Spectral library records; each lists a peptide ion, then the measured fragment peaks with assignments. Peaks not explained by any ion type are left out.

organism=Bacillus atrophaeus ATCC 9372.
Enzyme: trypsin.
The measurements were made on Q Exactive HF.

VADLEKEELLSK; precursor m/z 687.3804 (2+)
129.102 457 y1-H2O
130.086 204 y1-NH3
143.118 442 a2
147.113 366 y1
171.112 387 b2
201.124 131 internal LS
215.138 44 internal LE-CO
216.134 191 y2-H2O
229.116 102 internal DL
234.144 999 y2
243.133 62 internal LE
286.139 872 b3
300.154 64 internal ADL
347.228 214 y3
371.230 174 a4
399.220 104 b4
429.195 81 internal ADLE
460.313 171 y4
479.260 57 y8-H2O^2
485.256 55 internal EELL
500.271 151 a5
528.267 155 b5
544.814 198 y9^2
589.348 143 y5
593.318 50 y10-H2O^2
593.815 78 y10-NH3^2
602.325 549 y10^2
628.831 75 y11-H2O^2
637.845 673 y11^2
656.358 62 b6
678.380 164 precursor-H2O^2
678.864 106 precursor-NH3^2
718.395 350 y6
785.404 60 b7
828.477 44 y7-H2O
846.492 486 y7
914.442 197 b8
957.511 83 y8-H2O
975.533 448 y8
1027.535 239 b9
1088.615 175 y9
1203.645 351 y10
1274.671 93 y11
P(correct): 99%

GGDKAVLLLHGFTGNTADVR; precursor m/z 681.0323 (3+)
175.119 221 y1
195.088 65 internal HG
213.159 68 internal VL
251.150 108 internal LH
274.187 999 y2
358.172 83 b4
411.196 117 b5-H2O
429.206 167 b5
502.793 133 b10^2
528.273 135 b6
531.307 130 b11^2
561.297 81 y5
587.785 305 y11^2
641.361 142 b7
644.319 82 y12^2
675.346 75 y6
732.355 115 y7
754.442 217 b8
757.406 95 y14^2
833.410 260 y8
842.452 155 y16^2
842.960 244 y16^2 13C
867.530 270 b9
980.469 126 y9
1037.499 687 y10
1174.560 168 y11
P(correct): 99%